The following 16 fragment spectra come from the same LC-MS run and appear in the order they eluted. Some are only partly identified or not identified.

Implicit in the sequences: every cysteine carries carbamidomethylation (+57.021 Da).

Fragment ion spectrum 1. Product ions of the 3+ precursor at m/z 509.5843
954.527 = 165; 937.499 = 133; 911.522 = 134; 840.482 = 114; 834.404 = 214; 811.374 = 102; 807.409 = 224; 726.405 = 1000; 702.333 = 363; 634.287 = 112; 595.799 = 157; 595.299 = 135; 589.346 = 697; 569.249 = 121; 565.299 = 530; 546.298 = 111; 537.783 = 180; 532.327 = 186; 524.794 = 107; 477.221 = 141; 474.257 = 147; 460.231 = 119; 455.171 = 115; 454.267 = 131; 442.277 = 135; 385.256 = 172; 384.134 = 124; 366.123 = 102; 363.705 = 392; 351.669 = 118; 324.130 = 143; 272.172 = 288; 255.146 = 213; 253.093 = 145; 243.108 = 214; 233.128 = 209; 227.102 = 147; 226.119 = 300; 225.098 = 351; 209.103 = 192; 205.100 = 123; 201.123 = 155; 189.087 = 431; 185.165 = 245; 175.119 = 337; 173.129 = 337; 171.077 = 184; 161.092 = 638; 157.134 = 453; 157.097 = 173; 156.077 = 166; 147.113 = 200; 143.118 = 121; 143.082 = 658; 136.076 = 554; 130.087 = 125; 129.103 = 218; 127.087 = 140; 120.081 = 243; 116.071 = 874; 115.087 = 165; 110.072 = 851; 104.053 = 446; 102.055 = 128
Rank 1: LPEPQPYPGAPHHS - low, 50%; or another sequence or form - low, 50%
Assigned peaks: 102.055 -> immonium E, 110.072 -> immonium H, 136.076 -> immonium Y, 225.098 -> y2-H2O, 226.119 -> int PGA, 243.108 -> y2, 351.669 -> y7++, 460.231 -> int PGAPH, 477.221 -> y4, 565.299 -> b5, 702.333 -> y7, 807.409 -> b7-H2O

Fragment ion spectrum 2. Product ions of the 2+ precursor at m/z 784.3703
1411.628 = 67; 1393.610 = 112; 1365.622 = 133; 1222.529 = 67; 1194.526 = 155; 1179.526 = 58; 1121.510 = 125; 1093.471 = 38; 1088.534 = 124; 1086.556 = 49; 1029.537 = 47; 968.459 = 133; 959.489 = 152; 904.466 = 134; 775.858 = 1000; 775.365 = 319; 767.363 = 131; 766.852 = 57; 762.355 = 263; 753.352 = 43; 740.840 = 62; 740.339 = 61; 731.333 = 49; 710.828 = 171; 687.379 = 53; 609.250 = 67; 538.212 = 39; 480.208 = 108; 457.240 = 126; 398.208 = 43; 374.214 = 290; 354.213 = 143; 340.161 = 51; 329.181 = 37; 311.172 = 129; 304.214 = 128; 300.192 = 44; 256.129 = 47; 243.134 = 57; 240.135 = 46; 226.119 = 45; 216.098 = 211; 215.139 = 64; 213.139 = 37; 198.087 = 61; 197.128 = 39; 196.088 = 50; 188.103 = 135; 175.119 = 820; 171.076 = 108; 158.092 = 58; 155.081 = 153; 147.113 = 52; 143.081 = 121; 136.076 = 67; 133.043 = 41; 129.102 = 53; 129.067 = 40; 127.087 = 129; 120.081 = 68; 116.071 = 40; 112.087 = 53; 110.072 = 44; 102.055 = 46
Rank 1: NTIEETGNLAEQAR with a sodium ion in place of a proton (+21.982 Da); the site is not settled - high, 90%
Assigned peaks: 102.055 -> immonium E, 112.087 -> immonium R-NH3, 158.092 -> y1-NH3, 175.119 -> y1, 188.103 -> a2, 197.128 -> int TI-H2O, 198.087 -> b2-H2O, 215.139 -> int TI, 216.098 -> b2, 311.172 -> b3-H2O, 329.181 -> b3, 374.214 -> y3, 480.208 -> b4, 609.250 -> b5, 687.379 -> y6, 775.365 -> prec-H2O++, 775.858 -> prec-NH3++, 959.489 -> y9, 1088.534 -> y10, 1194.526 -> b11, 1222.529 -> y11-NH3, 1365.622 -> a13, 1393.610 -> b13

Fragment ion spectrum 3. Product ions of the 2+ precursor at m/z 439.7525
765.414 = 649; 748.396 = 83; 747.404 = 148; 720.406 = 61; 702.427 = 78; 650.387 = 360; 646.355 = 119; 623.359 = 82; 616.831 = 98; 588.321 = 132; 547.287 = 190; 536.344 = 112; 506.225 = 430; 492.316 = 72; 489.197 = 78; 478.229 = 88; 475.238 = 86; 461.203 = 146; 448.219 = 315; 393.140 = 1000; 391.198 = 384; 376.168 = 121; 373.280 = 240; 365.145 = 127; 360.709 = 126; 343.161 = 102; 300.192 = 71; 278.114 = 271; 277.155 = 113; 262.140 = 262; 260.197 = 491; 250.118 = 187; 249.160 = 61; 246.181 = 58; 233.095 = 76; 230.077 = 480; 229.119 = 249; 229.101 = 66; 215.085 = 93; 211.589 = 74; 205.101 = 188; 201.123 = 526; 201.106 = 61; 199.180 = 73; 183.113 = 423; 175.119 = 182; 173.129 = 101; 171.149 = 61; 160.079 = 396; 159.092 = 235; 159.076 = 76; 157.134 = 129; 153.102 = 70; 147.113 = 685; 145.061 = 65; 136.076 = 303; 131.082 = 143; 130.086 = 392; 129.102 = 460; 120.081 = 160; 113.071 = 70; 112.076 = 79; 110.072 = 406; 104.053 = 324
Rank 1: LDNYLIK - very high, 99%
Monoisotopic mass: 877.4909 Da | Bond coverage: 6 of 6 | Specificity: one end was not made by the enzyme | Order not fixed by the main ion series: none
Assigned peaks: 129.102 -> y1-H2O, 130.086 -> y1-NH3, 136.076 -> immonium Y, 147.113 -> y1, 201.123 -> a2, 229.119 -> b2, 260.197 -> y2, 343.161 -> b3, 373.280 -> y3, 391.198 -> int NYL, 393.140 -> int DNY, 478.229 -> a4, 489.197 -> b4-NH3, 506.225 -> b4, 536.344 -> y4, 650.387 -> y5, 747.404 -> y6-H2O, 765.414 -> y6

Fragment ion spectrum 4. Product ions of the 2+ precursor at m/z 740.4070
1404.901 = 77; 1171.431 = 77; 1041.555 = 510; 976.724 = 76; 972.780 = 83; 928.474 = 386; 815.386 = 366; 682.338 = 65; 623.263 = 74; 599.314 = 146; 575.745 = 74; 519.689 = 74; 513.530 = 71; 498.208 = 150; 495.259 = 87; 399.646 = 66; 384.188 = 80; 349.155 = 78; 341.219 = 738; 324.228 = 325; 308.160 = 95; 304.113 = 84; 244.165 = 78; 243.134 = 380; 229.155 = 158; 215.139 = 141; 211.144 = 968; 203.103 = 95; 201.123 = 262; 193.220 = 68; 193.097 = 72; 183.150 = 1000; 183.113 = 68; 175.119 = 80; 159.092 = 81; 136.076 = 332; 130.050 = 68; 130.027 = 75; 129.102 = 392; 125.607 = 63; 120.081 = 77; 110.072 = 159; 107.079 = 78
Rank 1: EVPIIITDSGNPPK - high, 90%
Monoisotopic mass: 1478.7981 Da | Bond coverage: 6 of 13 | Specificity: one end was not made by the enzyme | Order not fixed by the main ion series: E1-I4, T7-D8, S9-N11, P13-K14
Assigned peaks: 129.102 -> y1-H2O, 201.123 -> a2, 244.165 -> y2, 304.113 -> int TDS, 308.160 -> b3-H2O, 324.228 -> int PII, 341.219 -> y3, 495.259 -> y5-NH3, 599.314 -> y6, 815.386 -> y8, 928.474 -> y9, 1041.555 -> y10

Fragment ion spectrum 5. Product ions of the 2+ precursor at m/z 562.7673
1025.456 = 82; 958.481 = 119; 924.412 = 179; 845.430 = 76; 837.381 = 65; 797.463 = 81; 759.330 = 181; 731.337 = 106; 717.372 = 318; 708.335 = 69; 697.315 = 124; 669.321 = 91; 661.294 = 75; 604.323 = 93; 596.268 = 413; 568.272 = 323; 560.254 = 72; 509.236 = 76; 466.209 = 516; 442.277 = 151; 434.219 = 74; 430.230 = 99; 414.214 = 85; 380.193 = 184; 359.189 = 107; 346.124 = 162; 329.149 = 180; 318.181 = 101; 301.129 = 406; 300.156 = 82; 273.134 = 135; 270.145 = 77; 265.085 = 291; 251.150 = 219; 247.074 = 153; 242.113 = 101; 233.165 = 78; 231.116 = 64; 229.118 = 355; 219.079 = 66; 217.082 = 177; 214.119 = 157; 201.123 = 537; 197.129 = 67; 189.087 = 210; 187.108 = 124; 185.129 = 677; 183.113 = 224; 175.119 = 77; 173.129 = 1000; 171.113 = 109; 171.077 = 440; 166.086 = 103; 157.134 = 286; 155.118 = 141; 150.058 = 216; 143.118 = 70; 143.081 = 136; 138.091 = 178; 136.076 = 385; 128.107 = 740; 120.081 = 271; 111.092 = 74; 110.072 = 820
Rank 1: VTSEELHYF - very high, 99%
Monoisotopic mass: 1123.5186 Da | Bond coverage: 7 of 8 | Specificity: one end was not made by the enzyme | Order not fixed by the main ion series: E5-L6
Assigned peaks: 110.072 -> immonium H, 120.081 -> immonium F, 136.076 -> immonium Y, 166.086 -> y1, 173.129 -> a2, 183.113 -> b2-H2O, 201.123 -> b2, 270.145 -> b3-H2O, 329.149 -> y2, 346.124 -> int SEE, 380.193 -> int ELH, 414.214 -> int LHY, 466.209 -> y3, 509.236 -> int EELH, 708.335 -> y5, 837.381 -> y6, 924.412 -> y7, 1025.456 -> y8

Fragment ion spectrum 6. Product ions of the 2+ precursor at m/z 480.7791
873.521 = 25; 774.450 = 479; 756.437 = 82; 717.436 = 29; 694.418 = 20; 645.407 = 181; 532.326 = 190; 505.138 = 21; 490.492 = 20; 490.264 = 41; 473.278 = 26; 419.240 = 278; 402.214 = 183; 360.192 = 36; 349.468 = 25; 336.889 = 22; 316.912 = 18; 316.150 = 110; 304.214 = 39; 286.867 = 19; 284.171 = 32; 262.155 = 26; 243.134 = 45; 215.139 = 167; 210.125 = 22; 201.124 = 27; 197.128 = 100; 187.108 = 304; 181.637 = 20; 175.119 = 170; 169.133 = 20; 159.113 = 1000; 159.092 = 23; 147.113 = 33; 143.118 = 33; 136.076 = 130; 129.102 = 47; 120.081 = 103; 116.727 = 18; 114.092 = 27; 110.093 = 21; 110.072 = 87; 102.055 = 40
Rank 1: SVEIIPFR - very high, 99%
Monoisotopic mass: 959.5440 Da | Bond coverage: 6 of 7 | Specificity: one end was not made by the enzyme | Order not fixed by the main ion series: P6-F7
Assigned peaks: 102.055 -> immonium E, 120.081 -> immonium F, 159.113 -> a2, 175.119 -> y1, 187.108 -> b2, 215.139 -> int EI-CO, 243.134 -> int EI, 316.150 -> b3, 402.214 -> y3-NH3, 419.240 -> y3, 532.326 -> y4, 645.407 -> y5, 756.437 -> y6-H2O, 774.450 -> y6, 873.521 -> y7

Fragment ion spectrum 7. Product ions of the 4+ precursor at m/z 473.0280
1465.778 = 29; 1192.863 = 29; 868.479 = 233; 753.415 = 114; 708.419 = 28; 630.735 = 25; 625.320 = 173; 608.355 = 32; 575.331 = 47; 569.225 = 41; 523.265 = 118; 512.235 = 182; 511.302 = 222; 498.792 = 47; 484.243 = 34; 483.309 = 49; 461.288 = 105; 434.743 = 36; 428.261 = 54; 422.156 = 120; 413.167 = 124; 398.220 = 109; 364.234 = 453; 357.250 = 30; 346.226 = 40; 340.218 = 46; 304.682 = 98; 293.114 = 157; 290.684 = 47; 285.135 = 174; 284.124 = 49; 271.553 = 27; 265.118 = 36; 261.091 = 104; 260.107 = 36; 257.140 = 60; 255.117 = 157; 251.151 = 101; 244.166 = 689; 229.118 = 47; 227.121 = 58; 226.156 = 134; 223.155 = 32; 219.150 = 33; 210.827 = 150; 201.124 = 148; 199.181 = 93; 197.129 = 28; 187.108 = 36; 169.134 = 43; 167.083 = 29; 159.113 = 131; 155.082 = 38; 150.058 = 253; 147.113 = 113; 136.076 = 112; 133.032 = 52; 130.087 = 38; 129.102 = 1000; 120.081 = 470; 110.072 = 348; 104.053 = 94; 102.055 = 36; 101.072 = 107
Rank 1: LIHFPVSVKPGEEVIPK - very high, 99%
Monoisotopic mass: 1888.0822 Da | Bond coverage: 8 of 16 | Specificity: one end was not made by the enzyme | Order not fixed by the main ion series: L1-H3, V6-V8, P10-V14
Assigned peaks: 102.055 -> immonium E, 110.072 -> immonium H, 120.081 -> immonium F, 129.102 -> y1-H2O, 130.087 -> y1-NH3, 147.113 -> y1, 199.181 -> a2, 226.156 -> y2-H2O, 244.166 -> y2, 284.124 -> int PGE, 304.682 -> b5++, 346.226 -> b3-H2O, 357.250 -> y3, 364.234 -> b3, 398.220 -> int IHF, 413.167 -> int PGEE, 434.743 -> y8++, 483.309 -> a4, 498.792 -> y9++, 511.302 -> b4, 512.235 -> int PGEEV, 608.355 -> b5, 625.320 -> int PGEEVI, 753.415 -> y7-H2O, 868.479 -> y8

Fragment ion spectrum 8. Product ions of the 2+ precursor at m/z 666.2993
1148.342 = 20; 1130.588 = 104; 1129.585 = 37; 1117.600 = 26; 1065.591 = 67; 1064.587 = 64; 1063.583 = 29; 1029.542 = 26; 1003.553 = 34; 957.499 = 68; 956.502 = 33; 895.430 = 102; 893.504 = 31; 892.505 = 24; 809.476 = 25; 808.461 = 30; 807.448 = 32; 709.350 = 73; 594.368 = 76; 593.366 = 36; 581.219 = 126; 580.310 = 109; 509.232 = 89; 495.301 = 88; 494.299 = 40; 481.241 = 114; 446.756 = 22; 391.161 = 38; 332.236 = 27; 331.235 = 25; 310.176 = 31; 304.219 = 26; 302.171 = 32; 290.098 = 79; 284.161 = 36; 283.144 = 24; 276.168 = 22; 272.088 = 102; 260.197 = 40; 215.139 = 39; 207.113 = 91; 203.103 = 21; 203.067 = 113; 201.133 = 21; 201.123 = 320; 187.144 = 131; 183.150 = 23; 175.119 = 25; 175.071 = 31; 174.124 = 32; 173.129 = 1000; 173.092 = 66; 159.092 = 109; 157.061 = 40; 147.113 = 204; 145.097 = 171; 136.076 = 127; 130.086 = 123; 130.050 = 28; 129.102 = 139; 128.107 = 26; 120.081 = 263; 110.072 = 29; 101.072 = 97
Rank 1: SDSFWEVGNYK - very high, 99%
Monoisotopic mass: 1330.5830 Da | Bond coverage: 8 of 10 | Specificity: one end was not made by the enzyme | Order not fixed by the main ion series: S1-D2, G8-N9
Assigned peaks: 120.081 -> immonium F, 129.102 -> y1-H2O, 130.086 -> y1-NH3, 136.076 -> immonium Y, 147.113 -> y1, 159.092 -> immonium W, 175.071 -> a2, 203.067 -> b2, 272.088 -> b3-H2O, 290.098 -> b3, 310.176 -> y2, 481.241 -> y4, 580.310 -> y5, 709.350 -> y6, 895.430 -> y7

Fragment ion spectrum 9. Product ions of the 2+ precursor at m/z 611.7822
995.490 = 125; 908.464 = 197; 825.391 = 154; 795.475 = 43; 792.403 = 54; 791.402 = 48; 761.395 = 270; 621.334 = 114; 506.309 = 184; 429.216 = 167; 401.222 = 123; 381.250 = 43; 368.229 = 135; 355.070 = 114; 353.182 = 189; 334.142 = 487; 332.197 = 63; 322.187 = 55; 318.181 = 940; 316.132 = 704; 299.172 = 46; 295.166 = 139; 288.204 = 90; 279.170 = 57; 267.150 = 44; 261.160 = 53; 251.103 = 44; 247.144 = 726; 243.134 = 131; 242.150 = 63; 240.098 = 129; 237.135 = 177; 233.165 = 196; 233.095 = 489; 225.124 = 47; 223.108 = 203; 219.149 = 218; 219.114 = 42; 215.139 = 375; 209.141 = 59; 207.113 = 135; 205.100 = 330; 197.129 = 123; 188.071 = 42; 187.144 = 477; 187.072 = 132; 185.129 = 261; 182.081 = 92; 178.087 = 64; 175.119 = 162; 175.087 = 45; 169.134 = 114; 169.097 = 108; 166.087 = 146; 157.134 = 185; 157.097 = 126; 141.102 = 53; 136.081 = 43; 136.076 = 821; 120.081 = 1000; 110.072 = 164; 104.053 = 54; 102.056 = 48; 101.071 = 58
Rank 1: YSFGM[+15.9949]DAIFR - high, 85%; or another sequence or form - very low, 15%
Monoisotopic mass: 1221.5488 Da | Bond coverage: 6 of 9 | Specificity: one end was not made by the enzyme | Order not fixed by the main ion series: Y1-S2, G4-M5, A7-I8
Assigned peaks: 104.053 -> immonium M, 120.081 -> immonium F, 136.076 -> immonium Y, 175.119 -> y1, 223.108 -> a2, 251.103 -> b2, 322.187 -> y2, 332.197 -> int AIF, 506.309 -> y4, 621.334 -> y5, 761.395 -> y7-CH4SO, 825.391 -> y7, 908.464 -> y8-CH4SO, 995.490 -> y9-CH4SO

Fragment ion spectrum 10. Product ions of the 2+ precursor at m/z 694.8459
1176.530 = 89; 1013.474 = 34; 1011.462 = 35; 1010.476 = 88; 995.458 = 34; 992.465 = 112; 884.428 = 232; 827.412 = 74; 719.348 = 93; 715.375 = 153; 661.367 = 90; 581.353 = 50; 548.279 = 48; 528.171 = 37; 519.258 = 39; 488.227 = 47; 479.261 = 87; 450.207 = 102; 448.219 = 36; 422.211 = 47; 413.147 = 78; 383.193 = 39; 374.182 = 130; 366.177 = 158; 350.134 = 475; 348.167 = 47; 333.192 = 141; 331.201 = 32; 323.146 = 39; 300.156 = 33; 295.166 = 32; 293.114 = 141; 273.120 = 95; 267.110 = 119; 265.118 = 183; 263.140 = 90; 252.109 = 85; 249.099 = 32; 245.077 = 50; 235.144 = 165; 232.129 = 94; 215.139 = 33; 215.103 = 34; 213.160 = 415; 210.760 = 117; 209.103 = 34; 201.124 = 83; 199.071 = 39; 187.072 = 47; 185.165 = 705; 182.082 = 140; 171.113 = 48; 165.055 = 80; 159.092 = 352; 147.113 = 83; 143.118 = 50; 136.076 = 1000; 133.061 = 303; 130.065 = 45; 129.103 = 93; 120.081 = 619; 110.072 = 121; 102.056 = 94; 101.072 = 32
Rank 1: IVYEGPELNHAF - very high, 99%
Monoisotopic mass: 1387.6772 Da | Bond coverage: 6 of 11 | Specificity: one end was not made by the enzyme | Order not fixed by the main ion series: I1-V2, P6-L8, H10-F12
Assigned peaks: 102.056 -> immonium E, 110.072 -> immonium H, 120.081 -> immonium F, 136.076 -> immonium Y, 185.165 -> a2, 187.072 -> int EG, 209.103 -> int HA, 213.160 -> b2, 235.144 -> int VY-CO, 252.109 -> int NH, 263.140 -> int VY, 265.118 -> int YE-CO, 293.114 -> int YE, 323.146 -> int NHA, 350.134 -> int YEG, 374.182 -> y3, 488.227 -> y4, 827.412 -> y7, 884.428 -> y8, 995.458 -> y9-H2O, 1013.474 -> y9, 1176.530 -> y10

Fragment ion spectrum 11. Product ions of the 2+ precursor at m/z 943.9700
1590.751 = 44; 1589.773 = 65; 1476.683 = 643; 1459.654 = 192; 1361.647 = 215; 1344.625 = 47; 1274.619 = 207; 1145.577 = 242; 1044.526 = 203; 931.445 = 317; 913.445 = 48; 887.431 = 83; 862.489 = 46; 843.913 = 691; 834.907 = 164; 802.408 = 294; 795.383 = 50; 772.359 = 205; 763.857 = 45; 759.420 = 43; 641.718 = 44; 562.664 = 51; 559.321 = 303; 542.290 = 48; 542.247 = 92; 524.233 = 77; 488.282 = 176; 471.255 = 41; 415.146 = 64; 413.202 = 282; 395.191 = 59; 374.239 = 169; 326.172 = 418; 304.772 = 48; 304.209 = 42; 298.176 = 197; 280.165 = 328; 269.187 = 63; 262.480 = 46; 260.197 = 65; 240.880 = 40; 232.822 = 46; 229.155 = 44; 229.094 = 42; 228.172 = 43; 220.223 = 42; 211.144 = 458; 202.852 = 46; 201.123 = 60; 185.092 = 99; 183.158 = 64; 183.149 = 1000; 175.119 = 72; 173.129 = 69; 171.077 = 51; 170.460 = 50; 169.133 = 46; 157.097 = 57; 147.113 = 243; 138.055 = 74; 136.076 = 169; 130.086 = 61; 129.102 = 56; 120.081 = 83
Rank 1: LSPLDSETLENEANNIK - very high, 99%
Monoisotopic mass: 1885.9269 Da | Bond coverage: 15 of 16 | Specificity: one end was not made by the enzyme | Order not fixed by the main ion series: N11-E12
Assigned peaks: 129.102 -> y1-H2O, 130.086 -> y1-NH3, 147.113 -> y1, 157.097 -> int SP-CO, 173.129 -> a2, 183.149 -> int PL-CO, 185.092 -> int SP, 201.123 -> b2, 211.144 -> int PL, 229.094 -> int NN, 260.197 -> y2, 280.165 -> b3-H2O, 298.176 -> b3, 326.172 -> int PLD, 374.239 -> y3, 413.202 -> int SPLD, 471.255 -> y4-NH3, 488.282 -> y4, 542.247 -> int PLDSE, 542.290 -> y5-NH3, 559.321 -> y5, 795.383 -> y14++, 802.408 -> y7, 834.907 -> y15-H2O++, 843.913 -> y15++, 887.431 -> y16++, 913.445 -> y8-H2O, 931.445 -> y8, 1044.526 -> y9, 1145.577 -> y10, 1274.619 -> y11, 1344.625 -> y12-NH3, 1361.647 -> y12, 1459.654 -> y13-NH3, 1476.683 -> y13, 1589.773 -> y14

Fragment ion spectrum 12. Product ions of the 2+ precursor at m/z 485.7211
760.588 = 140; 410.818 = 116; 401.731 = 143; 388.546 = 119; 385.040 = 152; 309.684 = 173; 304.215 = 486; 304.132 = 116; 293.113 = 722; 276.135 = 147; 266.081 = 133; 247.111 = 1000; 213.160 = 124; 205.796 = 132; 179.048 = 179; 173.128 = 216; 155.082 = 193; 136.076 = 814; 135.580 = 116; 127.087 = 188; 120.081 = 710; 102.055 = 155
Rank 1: YEFQVGPM - low, 55%; or another sequence or form - low, 45%
Assigned peaks: 102.055 -> immonium E, 120.081 -> immonium F, 127.087 -> int GP-CO, 136.076 -> immonium Y, 155.082 -> int GP, 247.111 -> y2, 276.135 -> int FQ, 293.113 -> b2, 304.132 -> y3

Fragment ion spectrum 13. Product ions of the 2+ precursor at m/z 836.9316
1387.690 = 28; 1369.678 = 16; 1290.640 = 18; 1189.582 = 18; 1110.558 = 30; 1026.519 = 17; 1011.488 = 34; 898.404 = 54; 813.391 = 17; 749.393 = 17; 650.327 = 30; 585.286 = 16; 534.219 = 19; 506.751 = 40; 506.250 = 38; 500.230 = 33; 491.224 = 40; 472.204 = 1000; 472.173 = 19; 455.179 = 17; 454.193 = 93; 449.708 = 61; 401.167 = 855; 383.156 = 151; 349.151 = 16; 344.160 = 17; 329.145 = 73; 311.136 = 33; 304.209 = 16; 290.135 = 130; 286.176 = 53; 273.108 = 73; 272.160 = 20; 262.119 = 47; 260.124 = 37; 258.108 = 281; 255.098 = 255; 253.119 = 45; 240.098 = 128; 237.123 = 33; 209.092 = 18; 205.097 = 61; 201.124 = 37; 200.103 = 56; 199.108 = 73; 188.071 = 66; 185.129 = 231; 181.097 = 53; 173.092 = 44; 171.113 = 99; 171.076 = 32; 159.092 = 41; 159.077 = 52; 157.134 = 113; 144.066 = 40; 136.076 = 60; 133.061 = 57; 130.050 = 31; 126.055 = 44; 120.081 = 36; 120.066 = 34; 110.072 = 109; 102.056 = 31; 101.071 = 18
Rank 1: LATPTYGDLNHLVSAT - high, 90%
Monoisotopic mass: 1671.8468 Da | Bond coverage: 6 of 15 | Specificity: one end was not made by the enzyme | Order not fixed by the main ion series: L1-A2, G7-A15
Assigned peaks: 102.056 -> y1-H2O, 110.072 -> immonium H, 120.066 -> y1, 136.076 -> immonium Y, 157.134 -> a2, 173.092 -> y2-H2O, 185.129 -> b2, 260.124 -> y3-H2O, 286.176 -> b3, 1026.519 -> y10, 1189.582 -> y11, 1290.640 -> y12, 1369.678 -> y13-H2O, 1387.690 -> y13

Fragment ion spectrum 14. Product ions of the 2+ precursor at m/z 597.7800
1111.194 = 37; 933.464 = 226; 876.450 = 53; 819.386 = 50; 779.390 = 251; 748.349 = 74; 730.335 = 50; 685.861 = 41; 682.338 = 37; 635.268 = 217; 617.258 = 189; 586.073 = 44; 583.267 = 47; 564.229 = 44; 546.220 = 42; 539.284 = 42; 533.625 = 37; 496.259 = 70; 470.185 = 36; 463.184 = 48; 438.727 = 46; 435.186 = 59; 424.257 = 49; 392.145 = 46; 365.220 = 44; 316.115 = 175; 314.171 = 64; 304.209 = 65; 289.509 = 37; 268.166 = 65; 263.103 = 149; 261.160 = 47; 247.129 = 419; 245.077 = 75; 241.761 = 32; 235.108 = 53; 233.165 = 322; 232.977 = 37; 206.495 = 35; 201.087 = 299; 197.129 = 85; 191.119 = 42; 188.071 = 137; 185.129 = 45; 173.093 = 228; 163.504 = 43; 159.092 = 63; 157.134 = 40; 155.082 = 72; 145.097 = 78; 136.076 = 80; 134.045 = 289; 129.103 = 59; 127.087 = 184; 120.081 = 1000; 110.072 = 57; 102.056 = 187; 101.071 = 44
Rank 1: TAFDEAIAELD - very high, 99%
Monoisotopic mass: 1193.5452 Da | Bond coverage: 8 of 10 | Specificity: one end was not made by the enzyme | Order not fixed by the main ion series: T1-A2, F3-D4
Assigned peaks: 102.056 -> immonium E, 120.081 -> immonium F, 134.045 -> y1, 145.097 -> a2, 155.082 -> b2-H2O, 157.134 -> int AI-CO, 173.093 -> b2, 185.129 -> int AI, 201.087 -> int EA, 235.108 -> int FD-CO, 245.077 -> int DE, 247.129 -> y2, 263.103 -> int FD, 314.171 -> int EAI, 316.115 -> int DEA, 392.145 -> int FDE, 435.186 -> b4, 463.184 -> int AFDE, 546.220 -> b5-H2O, 564.229 -> b5, 617.258 -> b6-H2O, 635.268 -> b6, 730.335 -> b7-H2O, 748.349 -> b7, 819.386 -> b8

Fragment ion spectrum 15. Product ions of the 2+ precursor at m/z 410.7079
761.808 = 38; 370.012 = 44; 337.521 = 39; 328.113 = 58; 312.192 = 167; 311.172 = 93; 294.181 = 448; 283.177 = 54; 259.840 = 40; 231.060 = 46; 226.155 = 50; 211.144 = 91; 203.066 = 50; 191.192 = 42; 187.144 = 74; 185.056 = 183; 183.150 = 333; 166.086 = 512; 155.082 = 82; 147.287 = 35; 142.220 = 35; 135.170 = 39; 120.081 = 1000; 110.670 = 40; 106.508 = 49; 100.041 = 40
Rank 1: DDPITLF - moderate, 80%; or another sequence or form - very low, 20%
Assigned peaks: 120.081 -> immonium F, 166.086 -> y1, 183.150 -> int PI-CO, 203.066 -> a2, 211.144 -> int PI, 231.060 -> b2, 294.181 -> int PIT-H2O, 312.192 -> int PIT, 328.113 -> b3

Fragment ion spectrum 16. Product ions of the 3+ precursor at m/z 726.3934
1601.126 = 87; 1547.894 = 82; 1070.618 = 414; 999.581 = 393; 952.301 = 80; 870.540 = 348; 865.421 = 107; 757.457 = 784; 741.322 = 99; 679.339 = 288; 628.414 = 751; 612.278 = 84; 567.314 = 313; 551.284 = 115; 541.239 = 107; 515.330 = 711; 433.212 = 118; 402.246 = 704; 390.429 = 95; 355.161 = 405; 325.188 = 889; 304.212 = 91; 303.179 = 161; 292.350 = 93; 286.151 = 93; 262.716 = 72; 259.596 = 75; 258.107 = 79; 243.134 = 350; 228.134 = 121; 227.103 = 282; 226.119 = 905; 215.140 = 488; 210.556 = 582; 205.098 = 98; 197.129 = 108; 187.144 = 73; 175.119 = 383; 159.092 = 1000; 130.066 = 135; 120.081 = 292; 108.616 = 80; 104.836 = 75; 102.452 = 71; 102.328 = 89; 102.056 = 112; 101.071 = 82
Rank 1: LEPQVPEQWAELELIVQR - very high, 99%
Monoisotopic mass: 2176.1528 Da | Bond coverage: 11 of 17 | Order not fixed by the main ion series: L1-E2, P3-V5, P6-W9
Assigned peaks: 101.071 -> immonium Q, 102.056 -> immonium E, 159.092 -> immonium W, 175.119 -> y1, 197.129 -> int VP, 215.140 -> a2, 226.119 -> int PQ, 227.103 -> int EP, 228.134 -> int QV, 243.134 -> b2, 258.107 -> int EQ, 286.151 -> y2-NH3, 303.179 -> y2, 325.188 -> int PQV, 355.161 -> int EPQ, 402.246 -> y3, 515.330 -> y4, 541.239 -> int PEQW, 551.284 -> int PQVPE, 567.314 -> b5, 612.278 -> int PEQWA, 628.414 -> y5, 679.339 -> int PQVPEQ, 741.322 -> int PEQWAE, 757.457 -> y6, 870.540 -> y7, 999.581 -> y8, 1070.618 -> y9

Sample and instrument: Species sampled: Homo sapiens. Label-free quantitative proteomics of microvessels isolated from human brain samples to measure drug-metabolizing enzymes, transporters and other proteins for use in physiologically based pharmacokinetic models. The samples are individual donor brains. Experimental condition: material: brain microvessels; extract: tryptic peptides (FASP). Proteins were subjected to digestion with trypsin. Tandem mass spectra were obtained on Q Exactive HF by means of HCD fragmentation.